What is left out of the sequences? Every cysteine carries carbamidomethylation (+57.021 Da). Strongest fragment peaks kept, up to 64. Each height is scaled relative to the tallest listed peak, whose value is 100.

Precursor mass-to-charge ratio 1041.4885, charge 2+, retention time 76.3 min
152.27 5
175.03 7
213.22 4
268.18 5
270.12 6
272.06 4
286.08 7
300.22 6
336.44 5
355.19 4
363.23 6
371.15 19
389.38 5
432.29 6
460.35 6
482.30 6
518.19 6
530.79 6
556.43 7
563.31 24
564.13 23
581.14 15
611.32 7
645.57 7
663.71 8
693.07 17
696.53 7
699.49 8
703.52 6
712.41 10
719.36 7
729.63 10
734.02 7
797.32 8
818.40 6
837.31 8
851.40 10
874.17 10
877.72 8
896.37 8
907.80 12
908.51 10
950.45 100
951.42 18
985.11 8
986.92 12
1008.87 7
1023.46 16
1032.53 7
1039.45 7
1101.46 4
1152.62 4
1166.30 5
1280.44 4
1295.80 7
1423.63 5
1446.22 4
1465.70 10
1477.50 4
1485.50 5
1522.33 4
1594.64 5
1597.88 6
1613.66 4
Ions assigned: 363.23 [y3 +SEK]; 719.36 [y6 +VCP]; 818.40 [y7 +V]; 1465.70 [y13]; 1101.46 [b11]; 270.12 [b3-H2O]; 371.15 [b4-H2O]; 1032.53 [precursor-H2O²⁺]
Possible identities:
  DTATVEGLEQGYVVCPSEK [probable]
Elemental formula: C88H140N22O34S
Monoisotopic mass: 2080.9623 Da
Precursor mass error: +0.1 ppm
Matched intensity: 11%
Cleavages seen: 5 of 18
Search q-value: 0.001
Taxon: Danio rerio

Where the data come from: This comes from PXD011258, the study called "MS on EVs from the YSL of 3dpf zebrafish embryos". Taxon: Danio rerio. Experimental condition: material: extracellular vesicles. Cleaved with trypsin. Which instrument and fragmentation? LTQ Orbitrap and HCD. Expect fragment mass errors of up to 0.5 m/z.